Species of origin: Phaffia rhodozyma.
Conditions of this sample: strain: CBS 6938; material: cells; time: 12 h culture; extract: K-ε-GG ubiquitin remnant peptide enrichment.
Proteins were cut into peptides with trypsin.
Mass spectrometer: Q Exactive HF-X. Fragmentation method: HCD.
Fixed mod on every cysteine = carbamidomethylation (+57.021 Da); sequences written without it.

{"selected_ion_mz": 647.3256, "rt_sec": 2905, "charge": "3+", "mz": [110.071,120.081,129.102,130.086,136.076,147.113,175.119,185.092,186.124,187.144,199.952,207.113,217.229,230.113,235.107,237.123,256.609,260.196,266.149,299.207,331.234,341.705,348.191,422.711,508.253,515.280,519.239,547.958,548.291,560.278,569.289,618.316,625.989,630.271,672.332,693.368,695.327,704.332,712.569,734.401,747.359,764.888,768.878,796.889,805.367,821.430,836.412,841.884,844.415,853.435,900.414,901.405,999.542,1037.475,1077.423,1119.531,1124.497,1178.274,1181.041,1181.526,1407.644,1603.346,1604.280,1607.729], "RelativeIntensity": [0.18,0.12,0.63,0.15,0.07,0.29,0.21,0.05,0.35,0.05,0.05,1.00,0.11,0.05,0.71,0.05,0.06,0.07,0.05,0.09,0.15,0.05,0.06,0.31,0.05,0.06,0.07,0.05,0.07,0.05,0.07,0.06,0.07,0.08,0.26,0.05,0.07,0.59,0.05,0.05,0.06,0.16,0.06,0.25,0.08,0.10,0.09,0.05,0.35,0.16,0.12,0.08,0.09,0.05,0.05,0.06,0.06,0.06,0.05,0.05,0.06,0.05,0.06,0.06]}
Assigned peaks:
  147.113 y1
  260.196 y2
  331.234 y3
  900.414 y8
  1037.475 y9
  519.239 y9²⁺
  1124.497 y10
  1407.644 y13
  704.332 y13²⁺
  796.889 y15²⁺
  853.435 y16²⁺
  569.289 y16³⁺
  618.316 y17³⁺
  235.107 b2
  348.191 b3
  805.367 b15²⁺
  129.102 y1-H2O
  130.086 y1-NH3
  836.412 y8-CH4SO
  672.332 y13-CH4SO²⁺
  695.327 y13-H2O²⁺
  764.888 y15-CH4SO²⁺
  821.430 y16-CH4SO²⁺
  207.113 a2
  625.989 precursor-CH4SO³⁺
  185.092 internal PS
  186.124 internal GK
  299.207 internal IGK
  508.253 internal PSVSH
  110.071 immonium H
  120.081 immonium F
  136.076 immonium Y
Sequence: SFIGKPSVSHGSM(+15.99)YDALK
Match probability: 99%
Mods: oxidation on M13
Formula: C86H134N22O27S
Calculated monoisotopic mass: 1938.9509 Da
Share of listed intensity explained: 71%
Bonds covered: 10 of 17
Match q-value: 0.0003
Source protein: Phosphatidate cytidylyltransferase (A0A0F7SGJ0)
Position in protein: 15-32
Organism: Phaffia rhodozyma
Observed mass: 1938.955 Da
Order not shown by the fragments: G4-K5, P6-V8, G11-D15